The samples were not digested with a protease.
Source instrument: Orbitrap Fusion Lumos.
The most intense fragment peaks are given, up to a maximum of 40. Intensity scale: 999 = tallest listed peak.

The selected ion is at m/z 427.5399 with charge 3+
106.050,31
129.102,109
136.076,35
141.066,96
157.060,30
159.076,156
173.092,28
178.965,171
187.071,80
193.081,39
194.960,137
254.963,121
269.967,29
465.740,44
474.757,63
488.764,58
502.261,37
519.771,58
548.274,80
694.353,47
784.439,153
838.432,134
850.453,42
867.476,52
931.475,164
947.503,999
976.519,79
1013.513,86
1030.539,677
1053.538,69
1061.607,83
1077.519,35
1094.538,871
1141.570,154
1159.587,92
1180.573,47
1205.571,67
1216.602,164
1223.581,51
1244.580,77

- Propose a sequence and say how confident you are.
  GEM(ox)PRNLREY
Estimated confidence: almost certain, 99%

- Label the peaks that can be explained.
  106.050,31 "none"
129.102,109 "none"
136.076,35 "Y immonium"
141.066,96 "none"
157.060,30 "none"
159.076,156 "a2"
173.092,28 "none"
178.965,171 "none"
187.071,80 "b2"
193.081,39 "none"
194.960,137 "none"
254.963,121 "none"
269.967,29 "none"
465.740,44 "y7-NH3(2+)"
474.757,63 "none"
488.764,58 "none"
502.261,37 "none"
519.771,58 "none"
548.274,80 "none"
694.353,47 "y5"
784.439,153 "none"
838.432,134 "none"
850.453,42 "y6"
867.476,52 "none"
931.475,164 "none"
947.503,999 "y7"
976.519,79 "none"
1013.513,86 "none"
1030.539,677 "y8-CH4SO"
1053.538,69 "none"
1061.607,83 "none"
1077.519,35 "y8-NH3"
1094.538,871 "y8"
1141.570,154 "none"
1159.587,92 "y9-CH4SO"
1180.573,47 "none"
1205.571,67 "y9-H2O"
1216.602,164 "none"
1223.581,51 "y9"
1244.580,77 "none"